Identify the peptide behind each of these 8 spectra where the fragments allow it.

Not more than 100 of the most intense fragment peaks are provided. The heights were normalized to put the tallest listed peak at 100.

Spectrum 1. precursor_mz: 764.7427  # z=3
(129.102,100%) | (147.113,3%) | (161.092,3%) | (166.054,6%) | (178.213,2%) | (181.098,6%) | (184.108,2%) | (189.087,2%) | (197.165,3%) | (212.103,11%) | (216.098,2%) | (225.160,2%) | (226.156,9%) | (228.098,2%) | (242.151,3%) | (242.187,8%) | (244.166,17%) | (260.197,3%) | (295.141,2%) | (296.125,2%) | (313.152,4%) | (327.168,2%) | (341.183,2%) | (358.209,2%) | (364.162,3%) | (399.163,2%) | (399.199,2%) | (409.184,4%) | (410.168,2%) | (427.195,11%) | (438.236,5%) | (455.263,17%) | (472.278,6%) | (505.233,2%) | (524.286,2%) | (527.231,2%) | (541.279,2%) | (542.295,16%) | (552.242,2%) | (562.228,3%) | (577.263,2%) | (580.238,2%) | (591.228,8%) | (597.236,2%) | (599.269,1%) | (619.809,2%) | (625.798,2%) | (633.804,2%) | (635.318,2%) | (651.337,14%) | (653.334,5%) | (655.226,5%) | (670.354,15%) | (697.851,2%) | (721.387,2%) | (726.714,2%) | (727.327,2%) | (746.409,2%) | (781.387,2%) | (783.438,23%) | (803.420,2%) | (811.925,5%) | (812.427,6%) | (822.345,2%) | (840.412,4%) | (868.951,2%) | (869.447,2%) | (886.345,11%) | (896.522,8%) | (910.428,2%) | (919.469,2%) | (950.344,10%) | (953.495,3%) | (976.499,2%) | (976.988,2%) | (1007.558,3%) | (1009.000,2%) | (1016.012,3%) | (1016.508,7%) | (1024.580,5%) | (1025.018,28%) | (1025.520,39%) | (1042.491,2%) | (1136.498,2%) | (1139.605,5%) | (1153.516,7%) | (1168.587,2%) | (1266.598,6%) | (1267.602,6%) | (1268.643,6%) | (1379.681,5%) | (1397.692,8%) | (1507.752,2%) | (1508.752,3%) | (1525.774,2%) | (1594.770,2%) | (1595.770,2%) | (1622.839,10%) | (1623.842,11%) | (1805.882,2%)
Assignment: no peptide assigned

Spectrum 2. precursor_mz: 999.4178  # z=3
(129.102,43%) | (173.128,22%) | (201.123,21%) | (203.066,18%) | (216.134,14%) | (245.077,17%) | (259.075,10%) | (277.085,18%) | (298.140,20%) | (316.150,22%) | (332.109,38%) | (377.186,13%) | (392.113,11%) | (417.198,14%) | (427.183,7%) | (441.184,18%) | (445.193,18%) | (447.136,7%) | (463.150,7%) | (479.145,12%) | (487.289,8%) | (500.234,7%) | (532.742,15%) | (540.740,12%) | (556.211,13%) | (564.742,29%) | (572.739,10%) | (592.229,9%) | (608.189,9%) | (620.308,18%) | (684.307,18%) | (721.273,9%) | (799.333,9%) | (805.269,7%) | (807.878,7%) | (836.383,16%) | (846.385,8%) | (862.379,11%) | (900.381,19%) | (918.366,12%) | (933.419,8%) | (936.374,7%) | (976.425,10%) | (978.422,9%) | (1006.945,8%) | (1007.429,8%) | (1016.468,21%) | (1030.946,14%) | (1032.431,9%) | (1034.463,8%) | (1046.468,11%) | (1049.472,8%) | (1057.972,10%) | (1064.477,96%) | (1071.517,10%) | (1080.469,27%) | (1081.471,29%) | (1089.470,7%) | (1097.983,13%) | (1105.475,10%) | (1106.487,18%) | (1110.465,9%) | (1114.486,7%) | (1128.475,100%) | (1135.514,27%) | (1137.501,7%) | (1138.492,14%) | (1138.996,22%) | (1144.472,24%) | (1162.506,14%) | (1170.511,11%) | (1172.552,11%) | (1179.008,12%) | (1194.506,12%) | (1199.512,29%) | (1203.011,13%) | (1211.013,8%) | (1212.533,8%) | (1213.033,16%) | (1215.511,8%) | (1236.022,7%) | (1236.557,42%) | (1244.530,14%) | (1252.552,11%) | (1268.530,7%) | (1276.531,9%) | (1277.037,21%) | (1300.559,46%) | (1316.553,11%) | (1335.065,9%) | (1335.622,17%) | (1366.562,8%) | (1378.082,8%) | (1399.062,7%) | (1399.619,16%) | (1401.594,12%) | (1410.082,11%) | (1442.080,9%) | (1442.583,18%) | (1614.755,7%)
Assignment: ISDEM(ox)ENTSDEDSKVTAPMTDKDM(ox)M(ox)K
Chance of being right: 0.99
Chemical formula: C117H194N30O53S4
Cleavages seen: 18 of 25
Fragment ions:
441.184 → y3
556.211 → y4
684.307 → y5
799.333 → y6
900.381 → y7
1128.475 → y9
564.742 → y9++
1199.512 → y10
1300.559 → y11
1399.619 → y12
1614.755 → y14
807.878 → y14++
1030.946 → y18++
1081.471 → y19++
1138.492 → y20++
1203.011 → y21++
1276.531 → y22++
1442.080 → y25++
201.123 → b2
316.150 → b3
445.193 → b4
592.229 → b5
721.273 → b6
129.102 → y1-H2O
377.186 → y3-CH4SO
620.308 → y5-CH4SO
836.383 → y7-CH4SO
1064.477 → y9-CH4SO
1110.465 → y9-H2O
532.742 → y9-CH4SO++
1135.514 → y10-CH4SO
1236.557 → y11-CH4SO
1335.622 → y12-CH4SO
978.422 → y17-H2O++
1049.472 → y19-CH4SO++
1106.487 → y20-CH4SO++
1194.506 → y21-NH3++
1244.530 → y22-CH4SO++
1410.082 → y25-CH4SO++
298.140 → b3-H2O
427.183 → b4-H2O
173.128 → a2
417.198 → a4
332.109 → internal SDE
392.113 → internal DEM(ox)
447.136 → internal SDED
479.145 → internal SDEM(ox)
1138.996 → y20++ isotope
1277.037 → y22++ isotope
1442.583 → y25++ isotope

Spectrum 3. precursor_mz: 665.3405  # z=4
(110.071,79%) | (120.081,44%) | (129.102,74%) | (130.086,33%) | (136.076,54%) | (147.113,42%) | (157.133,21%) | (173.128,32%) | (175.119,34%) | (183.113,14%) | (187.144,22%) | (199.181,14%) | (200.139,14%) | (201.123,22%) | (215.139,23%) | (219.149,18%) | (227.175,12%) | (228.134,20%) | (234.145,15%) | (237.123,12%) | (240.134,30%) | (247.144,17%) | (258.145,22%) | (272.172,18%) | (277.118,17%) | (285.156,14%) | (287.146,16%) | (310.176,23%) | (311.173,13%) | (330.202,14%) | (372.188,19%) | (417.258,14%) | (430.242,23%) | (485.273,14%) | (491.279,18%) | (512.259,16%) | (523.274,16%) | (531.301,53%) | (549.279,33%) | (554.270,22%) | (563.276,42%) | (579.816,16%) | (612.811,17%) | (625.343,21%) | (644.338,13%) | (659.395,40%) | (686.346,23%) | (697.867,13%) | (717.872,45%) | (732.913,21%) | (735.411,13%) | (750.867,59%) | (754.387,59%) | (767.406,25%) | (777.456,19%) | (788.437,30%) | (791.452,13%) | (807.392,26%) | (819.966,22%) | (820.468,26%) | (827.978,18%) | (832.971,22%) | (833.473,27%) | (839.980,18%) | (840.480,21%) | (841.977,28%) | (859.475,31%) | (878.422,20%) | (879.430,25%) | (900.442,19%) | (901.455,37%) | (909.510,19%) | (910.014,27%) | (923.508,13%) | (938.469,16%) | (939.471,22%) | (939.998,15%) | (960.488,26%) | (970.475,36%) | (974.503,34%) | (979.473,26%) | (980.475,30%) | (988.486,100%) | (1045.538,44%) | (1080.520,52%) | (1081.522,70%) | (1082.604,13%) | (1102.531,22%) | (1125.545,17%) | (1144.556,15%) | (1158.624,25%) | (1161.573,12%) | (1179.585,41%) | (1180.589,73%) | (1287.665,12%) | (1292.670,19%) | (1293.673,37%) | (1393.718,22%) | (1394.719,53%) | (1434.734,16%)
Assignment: (ac)-SRPQ(deam)LEFSHVFELADAEKNNKR
Chance of being right: 0.90
Chemical formula: C116H180N34O38
Cleavages seen: 14 of 21
Fragment ions:
175.119 → y1
417.258 → y3
531.301 → y4
659.395 → y5
330.202 → y5++
788.437 → y6
859.475 → y7
430.242 → y7++
974.503 → y8
1045.538 → y9
523.274 → y9++
1158.624 → y10
579.816 → y10++
1287.665 → y11
644.338 → y11++
1434.734 → y12
717.872 → y12++
767.406 → y13++
901.455 → b7
988.486 → b8
1125.545 → b9
563.276 → b9++
612.811 → b10++
686.346 → b11++
750.867 → b12++
807.392 → b13++
900.442 → b15++
970.475 → b8-H2O
554.270 → b9-H2O++
960.488 → a8
219.149 → internal VF-CO
240.134 → internal EK-H2O
247.144 → internal VF
258.145 → internal EK
277.118 → internal EF
372.188 → internal EKN
110.071 → Imm-H
120.081 → Imm-F

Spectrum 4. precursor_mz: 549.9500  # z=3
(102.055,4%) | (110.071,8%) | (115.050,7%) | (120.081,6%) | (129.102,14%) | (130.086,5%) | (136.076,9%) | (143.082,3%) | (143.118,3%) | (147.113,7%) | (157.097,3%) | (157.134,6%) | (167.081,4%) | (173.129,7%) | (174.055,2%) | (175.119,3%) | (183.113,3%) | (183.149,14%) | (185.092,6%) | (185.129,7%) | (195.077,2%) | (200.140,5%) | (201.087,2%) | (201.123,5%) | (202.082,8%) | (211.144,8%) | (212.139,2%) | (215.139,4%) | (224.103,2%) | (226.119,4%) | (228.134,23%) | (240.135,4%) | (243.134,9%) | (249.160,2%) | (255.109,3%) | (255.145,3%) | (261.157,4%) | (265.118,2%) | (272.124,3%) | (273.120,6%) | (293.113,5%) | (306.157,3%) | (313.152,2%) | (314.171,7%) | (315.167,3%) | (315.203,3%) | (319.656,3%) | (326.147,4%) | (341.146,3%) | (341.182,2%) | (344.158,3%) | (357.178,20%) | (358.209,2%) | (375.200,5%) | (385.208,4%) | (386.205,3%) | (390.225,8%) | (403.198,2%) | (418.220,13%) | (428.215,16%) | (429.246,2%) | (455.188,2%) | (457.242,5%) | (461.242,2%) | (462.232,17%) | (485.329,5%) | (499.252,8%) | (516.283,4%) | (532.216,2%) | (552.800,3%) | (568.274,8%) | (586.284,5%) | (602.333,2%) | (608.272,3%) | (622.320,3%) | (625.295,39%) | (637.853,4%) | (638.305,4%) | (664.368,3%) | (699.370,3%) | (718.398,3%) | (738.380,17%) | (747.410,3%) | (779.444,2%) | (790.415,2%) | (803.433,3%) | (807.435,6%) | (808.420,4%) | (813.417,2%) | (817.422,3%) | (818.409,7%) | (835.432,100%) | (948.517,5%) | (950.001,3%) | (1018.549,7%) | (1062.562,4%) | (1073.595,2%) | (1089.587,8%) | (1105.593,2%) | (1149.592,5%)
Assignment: (ac)-ALEAASNLPIYSNNK with an M+1 precursor
Chance of being right: 0.98
Chemical formula: C72H115N19O25
Cleavages seen: 10 of 14
Fragment ions:
147.113 → y1
261.157 → y2
375.200 → y3
462.232 → y4
625.295 → y5
313.152 → y5++
738.380 → y6
835.432 → y7
418.220 → y7++
948.517 → y8
1062.562 → y9
1149.592 → y10
129.102 → y1-H2O
130.086 → y1-NH3
608.272 → y5-NH3
817.422 → y7-H2O
818.409 → y7-NH3
255.109 → internal ASN-H2O
272.124 → internal EAA
273.120 → internal ASN
314.171 → internal LEA
315.167 → internal SNL
344.158 → internal AASN
385.208 → internal LEAA
386.205 → internal ASNL
461.242 → internal PIYS
102.055 → Imm-E
136.076 → Imm-Y

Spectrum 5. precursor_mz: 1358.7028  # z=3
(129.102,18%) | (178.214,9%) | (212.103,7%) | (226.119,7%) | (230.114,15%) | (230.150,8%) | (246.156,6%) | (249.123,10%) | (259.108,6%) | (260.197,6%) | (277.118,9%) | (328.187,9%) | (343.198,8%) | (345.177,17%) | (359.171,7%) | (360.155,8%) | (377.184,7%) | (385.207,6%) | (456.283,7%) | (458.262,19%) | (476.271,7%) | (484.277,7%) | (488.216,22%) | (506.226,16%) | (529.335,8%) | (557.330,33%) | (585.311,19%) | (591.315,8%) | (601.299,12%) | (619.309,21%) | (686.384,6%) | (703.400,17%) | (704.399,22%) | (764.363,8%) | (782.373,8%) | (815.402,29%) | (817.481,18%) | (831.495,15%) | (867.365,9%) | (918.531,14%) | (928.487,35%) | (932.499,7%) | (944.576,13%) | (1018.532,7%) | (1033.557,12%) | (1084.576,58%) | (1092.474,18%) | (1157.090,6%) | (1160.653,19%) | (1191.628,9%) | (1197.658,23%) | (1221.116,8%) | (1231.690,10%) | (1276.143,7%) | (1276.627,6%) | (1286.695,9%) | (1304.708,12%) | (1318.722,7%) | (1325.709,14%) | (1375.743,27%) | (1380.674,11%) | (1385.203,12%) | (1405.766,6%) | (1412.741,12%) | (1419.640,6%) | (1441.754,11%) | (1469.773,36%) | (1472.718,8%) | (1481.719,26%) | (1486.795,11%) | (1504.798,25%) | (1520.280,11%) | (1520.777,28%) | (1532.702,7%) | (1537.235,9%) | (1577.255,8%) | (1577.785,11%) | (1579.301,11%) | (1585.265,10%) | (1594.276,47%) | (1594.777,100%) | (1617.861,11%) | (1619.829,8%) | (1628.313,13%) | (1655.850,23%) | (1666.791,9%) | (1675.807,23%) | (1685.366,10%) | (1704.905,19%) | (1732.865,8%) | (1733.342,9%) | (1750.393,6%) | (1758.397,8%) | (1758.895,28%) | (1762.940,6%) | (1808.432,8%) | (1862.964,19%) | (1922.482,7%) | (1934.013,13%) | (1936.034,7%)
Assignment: no peptide assigned

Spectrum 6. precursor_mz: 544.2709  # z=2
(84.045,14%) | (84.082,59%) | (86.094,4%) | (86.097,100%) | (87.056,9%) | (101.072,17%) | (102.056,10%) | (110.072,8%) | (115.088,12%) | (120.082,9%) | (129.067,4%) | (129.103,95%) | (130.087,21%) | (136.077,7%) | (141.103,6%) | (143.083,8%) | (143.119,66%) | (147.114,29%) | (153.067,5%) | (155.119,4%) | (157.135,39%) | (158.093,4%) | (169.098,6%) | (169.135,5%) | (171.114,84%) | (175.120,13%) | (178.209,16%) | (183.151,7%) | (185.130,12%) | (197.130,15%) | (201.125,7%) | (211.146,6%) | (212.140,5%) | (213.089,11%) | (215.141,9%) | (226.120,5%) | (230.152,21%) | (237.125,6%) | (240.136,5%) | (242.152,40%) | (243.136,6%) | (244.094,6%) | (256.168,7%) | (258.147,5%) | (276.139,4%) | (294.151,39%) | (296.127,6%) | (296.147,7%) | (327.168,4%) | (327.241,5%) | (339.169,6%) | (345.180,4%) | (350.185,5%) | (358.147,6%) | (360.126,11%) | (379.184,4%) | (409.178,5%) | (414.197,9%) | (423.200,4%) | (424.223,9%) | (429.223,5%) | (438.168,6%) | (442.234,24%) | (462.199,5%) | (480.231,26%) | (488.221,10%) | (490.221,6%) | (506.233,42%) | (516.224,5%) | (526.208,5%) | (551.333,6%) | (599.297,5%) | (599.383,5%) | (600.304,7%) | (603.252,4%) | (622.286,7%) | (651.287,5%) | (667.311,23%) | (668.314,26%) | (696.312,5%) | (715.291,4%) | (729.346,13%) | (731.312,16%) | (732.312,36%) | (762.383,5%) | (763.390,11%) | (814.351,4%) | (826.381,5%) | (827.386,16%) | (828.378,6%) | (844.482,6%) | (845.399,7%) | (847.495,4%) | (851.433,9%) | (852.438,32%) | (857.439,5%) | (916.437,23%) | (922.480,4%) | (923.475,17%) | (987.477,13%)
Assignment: unknown

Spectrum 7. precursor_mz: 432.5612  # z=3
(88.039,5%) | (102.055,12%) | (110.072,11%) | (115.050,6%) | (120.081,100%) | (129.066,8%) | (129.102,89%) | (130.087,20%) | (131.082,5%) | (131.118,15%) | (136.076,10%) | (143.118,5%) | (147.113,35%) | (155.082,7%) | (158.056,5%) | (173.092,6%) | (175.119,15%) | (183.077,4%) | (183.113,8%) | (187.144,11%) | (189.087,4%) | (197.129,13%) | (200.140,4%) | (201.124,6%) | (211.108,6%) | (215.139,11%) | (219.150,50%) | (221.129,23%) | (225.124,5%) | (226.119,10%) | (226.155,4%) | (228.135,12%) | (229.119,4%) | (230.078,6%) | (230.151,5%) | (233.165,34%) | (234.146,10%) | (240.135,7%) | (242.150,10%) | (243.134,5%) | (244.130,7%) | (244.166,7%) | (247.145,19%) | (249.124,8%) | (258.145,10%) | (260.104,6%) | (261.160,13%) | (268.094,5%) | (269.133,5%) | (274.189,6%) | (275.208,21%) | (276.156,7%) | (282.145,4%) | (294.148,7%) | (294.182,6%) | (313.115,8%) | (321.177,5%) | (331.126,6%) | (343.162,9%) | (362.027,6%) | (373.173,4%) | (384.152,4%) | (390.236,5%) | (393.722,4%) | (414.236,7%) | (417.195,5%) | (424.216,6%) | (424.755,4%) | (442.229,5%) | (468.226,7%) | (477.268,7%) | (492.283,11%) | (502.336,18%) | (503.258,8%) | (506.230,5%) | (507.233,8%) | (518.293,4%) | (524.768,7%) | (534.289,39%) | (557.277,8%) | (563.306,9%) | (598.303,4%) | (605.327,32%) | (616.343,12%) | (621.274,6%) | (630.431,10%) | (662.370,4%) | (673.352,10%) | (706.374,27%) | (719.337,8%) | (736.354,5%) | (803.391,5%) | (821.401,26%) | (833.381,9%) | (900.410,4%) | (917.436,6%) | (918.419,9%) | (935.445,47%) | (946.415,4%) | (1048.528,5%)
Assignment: VFLNDTAGSN(deam)KK with an M+1 precursor
Chance of being right: 0.99
Chemical formula: C56H91N15O20
Cleavages seen: 11 of 11
Fragment ions:
147.113 → y1
275.208 → y2
390.236 → y3
477.268 → y4
534.289 → y5
605.327 → y6
706.374 → y7
821.401 → y8
935.445 → y9
468.226 → y9++
1048.528 → y10
524.768 → y10++
598.303 → y11++
247.145 → b2
129.102 → y1-H2O
130.087 → y1-NH3
803.391 → y8-H2O
917.436 → y9-H2O
918.419 → y9-NH3
219.150 → a2
129.066 → internal AG
155.082 → internal TA-H2O
173.092 → internal TA
200.140 → internal LN-CO
228.135 → internal LN
230.078 → internal ND
233.165 → internal FL-CO
244.130 → internal N(deam)K
261.160 → internal FL
313.115 → internal NDT-H2O
331.126 → internal NDT
343.162 → internal LND
88.039 → Imm-D
120.081 → Imm-F

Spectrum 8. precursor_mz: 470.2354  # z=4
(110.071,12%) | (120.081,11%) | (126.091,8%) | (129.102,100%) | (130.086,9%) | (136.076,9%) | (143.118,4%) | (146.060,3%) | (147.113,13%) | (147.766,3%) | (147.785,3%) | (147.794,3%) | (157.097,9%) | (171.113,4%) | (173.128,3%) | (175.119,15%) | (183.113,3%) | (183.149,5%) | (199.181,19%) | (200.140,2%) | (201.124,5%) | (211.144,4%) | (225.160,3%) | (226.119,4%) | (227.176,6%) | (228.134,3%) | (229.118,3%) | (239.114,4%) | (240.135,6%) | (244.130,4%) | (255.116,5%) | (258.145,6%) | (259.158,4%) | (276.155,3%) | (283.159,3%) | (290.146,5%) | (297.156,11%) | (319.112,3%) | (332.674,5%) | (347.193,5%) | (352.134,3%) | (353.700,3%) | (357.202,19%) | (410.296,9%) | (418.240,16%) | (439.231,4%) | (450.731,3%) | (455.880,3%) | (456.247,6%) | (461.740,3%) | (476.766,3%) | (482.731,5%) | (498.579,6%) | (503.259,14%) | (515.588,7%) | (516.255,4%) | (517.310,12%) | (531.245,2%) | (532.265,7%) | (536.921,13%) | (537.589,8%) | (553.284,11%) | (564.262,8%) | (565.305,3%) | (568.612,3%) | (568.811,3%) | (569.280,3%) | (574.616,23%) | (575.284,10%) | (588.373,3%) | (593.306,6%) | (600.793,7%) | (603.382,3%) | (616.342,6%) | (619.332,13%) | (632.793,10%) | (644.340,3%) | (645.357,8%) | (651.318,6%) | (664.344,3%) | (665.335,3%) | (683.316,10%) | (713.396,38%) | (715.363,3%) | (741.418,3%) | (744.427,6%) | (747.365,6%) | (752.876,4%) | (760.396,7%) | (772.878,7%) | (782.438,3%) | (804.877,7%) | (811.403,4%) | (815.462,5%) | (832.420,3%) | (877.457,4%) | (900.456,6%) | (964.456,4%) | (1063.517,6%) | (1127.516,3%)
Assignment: (ac)-ILDKTHYGM(ox)NEVKDR with an M+1 precursor
Chance of being right: 0.99
Chemical formula: C80H129N23O27S
Cleavages seen: 12 of 14
Fragment ions:
175.119 → y1
290.146 → y2
418.240 → y3
517.310 → y4
259.158 → y4++
760.396 → y6
964.456 → y8
482.731 → y8++
1127.516 → y9
564.262 → y9++
632.793 → y10++
683.316 → y11++
455.880 → y11+++
747.365 → y12++
498.579 → y12+++
804.877 → y13++
536.921 → y13+++
574.616 → y14+++
900.456 → y8-CH4SO
450.731 → y8-CH4SO++
1063.517 → y9-CH4SO
532.265 → y9-CH4SO++
600.793 → y10-CH4SO++
651.318 → y11-CH4SO++
715.363 → y12-CH4SO++
772.878 → y13-CH4SO++
319.112 → internal GM(ox)N
110.071 → Imm-H
136.076 → Imm-Y

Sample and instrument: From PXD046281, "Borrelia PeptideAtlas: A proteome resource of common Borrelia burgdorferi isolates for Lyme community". Sample: Borreliella burgdorferi.